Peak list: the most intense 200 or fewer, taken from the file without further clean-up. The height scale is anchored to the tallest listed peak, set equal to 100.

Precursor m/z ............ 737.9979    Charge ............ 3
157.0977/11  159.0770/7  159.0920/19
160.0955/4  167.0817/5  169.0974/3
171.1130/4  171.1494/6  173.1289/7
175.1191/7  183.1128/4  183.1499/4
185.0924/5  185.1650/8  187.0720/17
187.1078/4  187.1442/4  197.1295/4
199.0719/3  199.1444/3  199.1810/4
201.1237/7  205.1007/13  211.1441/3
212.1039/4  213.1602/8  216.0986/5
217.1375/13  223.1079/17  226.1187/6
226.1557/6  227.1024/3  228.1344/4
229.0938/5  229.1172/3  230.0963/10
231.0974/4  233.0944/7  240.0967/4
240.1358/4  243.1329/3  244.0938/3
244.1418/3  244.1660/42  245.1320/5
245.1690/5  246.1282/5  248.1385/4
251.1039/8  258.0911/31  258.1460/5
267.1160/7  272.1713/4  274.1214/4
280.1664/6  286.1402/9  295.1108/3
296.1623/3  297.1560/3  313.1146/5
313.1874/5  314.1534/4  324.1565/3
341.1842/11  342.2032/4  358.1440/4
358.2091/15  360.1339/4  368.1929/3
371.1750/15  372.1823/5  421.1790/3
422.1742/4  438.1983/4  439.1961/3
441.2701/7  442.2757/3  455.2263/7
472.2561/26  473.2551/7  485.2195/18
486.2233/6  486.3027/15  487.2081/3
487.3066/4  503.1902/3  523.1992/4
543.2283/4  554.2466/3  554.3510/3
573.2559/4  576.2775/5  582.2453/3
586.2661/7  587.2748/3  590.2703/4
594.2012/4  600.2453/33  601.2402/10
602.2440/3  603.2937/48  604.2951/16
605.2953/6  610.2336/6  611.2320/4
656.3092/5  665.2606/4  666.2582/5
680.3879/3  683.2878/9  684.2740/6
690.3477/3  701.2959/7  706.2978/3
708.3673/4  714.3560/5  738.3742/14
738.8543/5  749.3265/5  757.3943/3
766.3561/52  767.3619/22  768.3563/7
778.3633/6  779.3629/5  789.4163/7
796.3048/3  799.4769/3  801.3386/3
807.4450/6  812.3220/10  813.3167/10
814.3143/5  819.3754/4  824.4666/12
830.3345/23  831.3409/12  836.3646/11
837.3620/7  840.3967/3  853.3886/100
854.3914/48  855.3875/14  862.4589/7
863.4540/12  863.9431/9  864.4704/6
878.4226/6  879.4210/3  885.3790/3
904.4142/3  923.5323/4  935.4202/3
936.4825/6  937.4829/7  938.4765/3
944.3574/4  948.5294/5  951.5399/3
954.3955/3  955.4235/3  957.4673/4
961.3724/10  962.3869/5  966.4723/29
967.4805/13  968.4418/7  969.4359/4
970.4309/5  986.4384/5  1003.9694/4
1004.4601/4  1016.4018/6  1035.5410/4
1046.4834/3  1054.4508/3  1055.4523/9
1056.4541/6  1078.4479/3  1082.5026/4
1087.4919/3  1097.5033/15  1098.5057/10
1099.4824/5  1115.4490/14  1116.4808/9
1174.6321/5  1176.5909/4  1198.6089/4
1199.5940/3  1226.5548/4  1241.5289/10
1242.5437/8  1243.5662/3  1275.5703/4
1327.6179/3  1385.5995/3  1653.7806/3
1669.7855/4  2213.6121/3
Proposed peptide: ADVPC(+57.02)LNDTEMLSYMNNPK, very strong
Molecular formula: C92H146N24O33S3
Calculated monoisotopic mass: 2210.9646 Da
Explained intensity: 51%
Bond coverage: 13 of 18
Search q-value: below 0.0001
Measured neutral mass: 2210.972 Da
Fragment ions:
* 159.08 = a2+
* 173.13 = internal LS-CO
* 183.11 = internal LS-H2O
* 187.07 = b2+
* 197.13 = internal VP
* 201.12 = internal LS
* 212.10 = internal NP
* 217.14 = internal ML-CO
* 223.11 = internal SY-CO
* 226.16 = y2-H2O+
* 228.13 = internal LN
* 229.09 = internal NN
* 230.10 = internal PC(+57.02)-CO
* 231.10 = internal TE
* 233.09 = internal SY-H2O
* 244.17 = y2+
* 245.13 = internal ML
* 245.17 = y2+ M+1
* 246.13 = internal C(+57.02)L-CO
* 251.10 = internal SY
* 258.09 = internal PC(+57.02)
* 258.15 = a3+
* 267.12 = internal YM-CO
* 274.12 = internal C(+57.02)L
* 286.14 = b3+
* 295.11 = internal YM
* 341.18 = y3-NH3+
* 358.21 = y3+
* 360.13 = internal MNN
* 371.18 = internal PC(+57.02)L
* 455.23 = y4-NH3+
* 472.26 = y4+
* 473.26 = y4+ M+1
* 485.22 = internal PC(+57.02)LN
* 486.22 = internal PC(+57.02)LN M+1
* 503.19 = internal C(+57.02)LND
* 523.20 = internal YMNN
* 543.23 = b5+
* 586.27 = y5-NH3+
* 587.27 = y5-NH3+ M+1
* 600.25 = internal PC(+57.02)LND
* 603.29 = y5+
* 604.30 = y5+ M+1
* 605.30 = y5+ M+2
* 656.31 = b6+
* 701.30 = internal PC(+57.02)LNDT
* 749.33 = y6-NH3+
* 766.36 = y6+
* 767.36 = y6+ M+1
* 836.36 = y7-NH3+
* 837.36 = y7-NH3+ M+1
* 853.39 = y7+
* 854.39 = y7+ M+1
* 855.39 = y7+ M+2
* 885.38 = b8+
* 966.47 = y8+
* 967.48 = y8+ M+1
* 1226.55 = y10+

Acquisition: The protein sample was treated with trypsin for digestion. Fragmentation technique: HCD.